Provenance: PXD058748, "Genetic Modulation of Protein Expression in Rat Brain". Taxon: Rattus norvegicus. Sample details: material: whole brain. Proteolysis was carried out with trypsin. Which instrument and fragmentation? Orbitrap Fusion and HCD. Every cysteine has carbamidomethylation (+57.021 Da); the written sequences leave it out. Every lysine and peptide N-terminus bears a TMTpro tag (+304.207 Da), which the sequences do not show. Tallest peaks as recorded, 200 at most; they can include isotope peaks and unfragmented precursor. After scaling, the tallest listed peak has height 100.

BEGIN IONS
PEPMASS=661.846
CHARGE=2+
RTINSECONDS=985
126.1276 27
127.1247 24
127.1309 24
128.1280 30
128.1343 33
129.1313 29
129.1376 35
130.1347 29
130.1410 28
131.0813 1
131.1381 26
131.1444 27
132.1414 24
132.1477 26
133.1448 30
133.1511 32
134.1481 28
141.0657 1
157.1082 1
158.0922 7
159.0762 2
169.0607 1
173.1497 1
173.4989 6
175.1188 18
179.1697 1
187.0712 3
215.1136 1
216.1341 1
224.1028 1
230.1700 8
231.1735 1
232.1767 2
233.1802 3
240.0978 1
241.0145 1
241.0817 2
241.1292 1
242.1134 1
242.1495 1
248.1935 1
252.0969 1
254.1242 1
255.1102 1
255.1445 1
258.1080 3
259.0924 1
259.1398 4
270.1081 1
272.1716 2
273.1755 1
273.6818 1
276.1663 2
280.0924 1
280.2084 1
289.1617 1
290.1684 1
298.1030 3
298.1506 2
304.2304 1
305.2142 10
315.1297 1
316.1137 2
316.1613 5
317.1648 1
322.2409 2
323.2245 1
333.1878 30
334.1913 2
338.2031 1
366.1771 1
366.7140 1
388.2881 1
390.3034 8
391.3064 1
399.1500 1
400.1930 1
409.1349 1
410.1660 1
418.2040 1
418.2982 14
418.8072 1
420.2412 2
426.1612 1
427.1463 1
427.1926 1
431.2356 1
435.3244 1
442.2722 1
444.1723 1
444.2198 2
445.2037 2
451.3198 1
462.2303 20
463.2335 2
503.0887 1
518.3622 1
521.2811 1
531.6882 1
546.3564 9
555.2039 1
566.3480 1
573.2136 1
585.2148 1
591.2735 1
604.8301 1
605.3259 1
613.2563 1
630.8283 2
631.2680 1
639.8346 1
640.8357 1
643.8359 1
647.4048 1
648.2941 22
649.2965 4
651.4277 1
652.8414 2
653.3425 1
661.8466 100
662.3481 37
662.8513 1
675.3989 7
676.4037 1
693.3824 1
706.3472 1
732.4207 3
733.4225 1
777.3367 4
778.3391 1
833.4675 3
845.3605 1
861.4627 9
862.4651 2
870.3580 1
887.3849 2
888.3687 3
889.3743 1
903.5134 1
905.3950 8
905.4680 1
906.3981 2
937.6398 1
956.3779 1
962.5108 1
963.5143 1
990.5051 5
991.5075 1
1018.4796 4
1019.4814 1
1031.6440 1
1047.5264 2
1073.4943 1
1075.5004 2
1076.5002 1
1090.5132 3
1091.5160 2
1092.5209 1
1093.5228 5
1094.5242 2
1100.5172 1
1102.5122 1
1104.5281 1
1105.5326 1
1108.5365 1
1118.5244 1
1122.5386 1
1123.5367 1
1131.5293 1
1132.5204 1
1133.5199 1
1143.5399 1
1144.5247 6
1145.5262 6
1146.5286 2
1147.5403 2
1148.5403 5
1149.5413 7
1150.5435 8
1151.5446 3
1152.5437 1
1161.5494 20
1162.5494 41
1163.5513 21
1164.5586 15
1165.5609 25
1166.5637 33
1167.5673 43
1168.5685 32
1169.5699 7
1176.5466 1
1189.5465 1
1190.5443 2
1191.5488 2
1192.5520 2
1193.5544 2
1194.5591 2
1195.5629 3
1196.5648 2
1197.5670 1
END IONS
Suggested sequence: LQEGEEGTR 99%
Mods: only the fixed ones
Bonds covered: 8 of 8
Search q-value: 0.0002
Source protein: Teneurin transmembrane protein 1 (Tenm1, A0ABK0LR19)
Neutral mass: 1321.677 Da
Order not shown by the fragments: none
Annotation:
- 175.12: y1
- 276.17: y2
- 333.19: y3
- 462.23: y4
- 591.27: y5
- 648.29: y6
- 777.34: y7
- 905.40: y8
- 418.30: b1
- 546.36: b2
- 675.40: b3
- 732.42: b4
- 861.46: b5
- 990.51: b6
- 1047.53: b7
- 157.11: y1-H2O
- 158.09: y1-NH3
- 259.14: y2-NH3
- 316.16: y3-NH3
- 444.22: y4-H2O
- 445.20: y4-NH3
- 631.27: y6-NH3
- 887.38: y8-H2O
- 888.37: y8-NH3
- 390.30: a1
- 518.36: a2
- 647.40: a3
- 833.47: a5
- 962.51: a6
- 652.84: precursor-H2O²⁺
- 661.85: precursor²⁺
- 298.10: internal EGE-H2O
- 315.13: internal QEG
- 316.11: internal EGE
- 444.17: internal QEGE
- 305.21: tag ion
- 126.13: reporter ion
- 127.12: reporter ion
- 127.13: reporter ion
- 128.13: reporter ion
- 128.13: reporter ion
- 129.13: reporter ion
- 129.14: reporter ion
- 130.13: reporter ion
- 130.14: reporter ion
- 131.14: reporter ion
- 131.14: reporter ion
- 132.14: reporter ion
- 132.15: reporter ion
- 133.14: reporter ion
- 133.15: reporter ion
- 134.15: reporter ion
- 317.16: y3-NH3+i
- 334.19: y3+i
- 391.31: a1+i
- 463.23: y4+i
- 649.30: y6+i
- 653.34: precursor-H2O²⁺+i
- 662.35: precursor²⁺+i
- 662.85: precursor²⁺+2i
- 676.40: b3+i
- 733.42: b4+i
- 778.34: y7+i
- 862.47: b5+i
- 889.37: y8-NH3+i
- 906.40: y8+i
- 963.51: a6+i
- 991.51: b6+i